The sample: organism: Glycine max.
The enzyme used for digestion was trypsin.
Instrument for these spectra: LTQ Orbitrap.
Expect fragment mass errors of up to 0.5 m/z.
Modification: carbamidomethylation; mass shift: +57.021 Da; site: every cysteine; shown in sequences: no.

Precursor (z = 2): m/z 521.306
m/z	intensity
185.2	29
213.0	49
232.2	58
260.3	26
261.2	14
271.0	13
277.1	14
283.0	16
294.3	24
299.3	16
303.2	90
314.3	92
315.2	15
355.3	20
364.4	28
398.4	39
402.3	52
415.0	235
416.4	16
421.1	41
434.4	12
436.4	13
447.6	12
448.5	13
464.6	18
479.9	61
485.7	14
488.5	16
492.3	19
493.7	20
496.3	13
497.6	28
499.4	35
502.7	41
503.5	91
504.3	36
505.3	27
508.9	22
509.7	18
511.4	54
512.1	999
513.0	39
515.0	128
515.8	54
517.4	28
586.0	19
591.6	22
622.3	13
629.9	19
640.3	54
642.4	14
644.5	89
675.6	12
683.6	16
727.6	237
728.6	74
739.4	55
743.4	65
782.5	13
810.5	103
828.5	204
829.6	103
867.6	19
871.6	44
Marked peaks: precursor-H2O 2+ 512.1 | y5 515.0 | b9 810.5 | y3 303.2 | y6 644.5 | y7 743.4 | y2 232.2 | b8 739.4 | y5 isotope 515.8 | b7 640.3 | y4 402.3 | y9 871.6 | b5 398.4
Proposed peptides:
1. GLGAVELVAGR	firm
Mods: none
Elemental formula: C45H80N14O14
Termini: one end was not made by the enzyme
Residues whose order the peaks leave open: G1-L2, G3-A4, G10-R11